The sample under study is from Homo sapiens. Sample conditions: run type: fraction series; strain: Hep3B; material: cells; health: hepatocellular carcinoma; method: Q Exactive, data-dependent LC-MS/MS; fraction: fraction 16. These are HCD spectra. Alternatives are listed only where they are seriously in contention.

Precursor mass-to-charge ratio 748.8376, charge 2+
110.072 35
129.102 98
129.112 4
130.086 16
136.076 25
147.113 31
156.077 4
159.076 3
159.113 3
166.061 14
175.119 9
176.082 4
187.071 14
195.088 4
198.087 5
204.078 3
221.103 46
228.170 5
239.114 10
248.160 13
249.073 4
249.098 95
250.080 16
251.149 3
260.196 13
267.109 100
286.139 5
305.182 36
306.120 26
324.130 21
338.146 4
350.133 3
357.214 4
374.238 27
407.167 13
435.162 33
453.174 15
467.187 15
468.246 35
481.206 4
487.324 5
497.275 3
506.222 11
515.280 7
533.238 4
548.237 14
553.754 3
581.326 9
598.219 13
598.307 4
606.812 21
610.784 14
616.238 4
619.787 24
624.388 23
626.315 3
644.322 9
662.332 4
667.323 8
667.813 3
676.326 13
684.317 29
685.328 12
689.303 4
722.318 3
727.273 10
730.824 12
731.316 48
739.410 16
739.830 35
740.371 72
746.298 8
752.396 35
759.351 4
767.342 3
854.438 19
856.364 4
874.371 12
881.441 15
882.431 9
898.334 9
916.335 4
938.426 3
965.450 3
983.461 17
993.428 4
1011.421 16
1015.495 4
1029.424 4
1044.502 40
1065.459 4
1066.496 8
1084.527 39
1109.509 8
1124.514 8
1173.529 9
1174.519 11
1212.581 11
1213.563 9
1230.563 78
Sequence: EHGEYEGNLYGTK
Probability: 99%
PTMs: none
Chemical formula: C65H93N17O24
Theoretical neutral mass: 1495.6579 Da
Bond coverage: 11 of 12
Protein: Protein PALS2 (PALS2, Q9NZW5)
Position in protein: 406-418
Precursor neutral mass: 1495.661 Da
Residues whose order the peaks leave open: G7-N8
Fragment annotation:
147.11 → y1
248.16 → y2
305.18 → y3
468.25 → y4
581.33 → y5
752.40 → y7
881.44 → y8
1044.50 → y9
1173.53 → y10
1230.56 → y11
684.32 → y12++
267.11 → b2
324.13 → b3
453.17 → b4
616.24 → b5
916.34 → b8
1029.42 → b9
129.10 → y1-H2O
130.09 → y1-NH3
249.10 → b2-H2O
306.12 → b3-H2O
435.16 → b4-H2O
598.22 → b5-H2O
727.27 → b6-H2O
898.33 → b8-H2O
1011.42 → b9-H2O
239.11 → a2
739.83 → parent-H2O++
159.08 → internal GT
187.07 → internal GE
195.09 → internal HG
350.13 → internal GEY
110.07 → imm. H
136.08 → imm. Y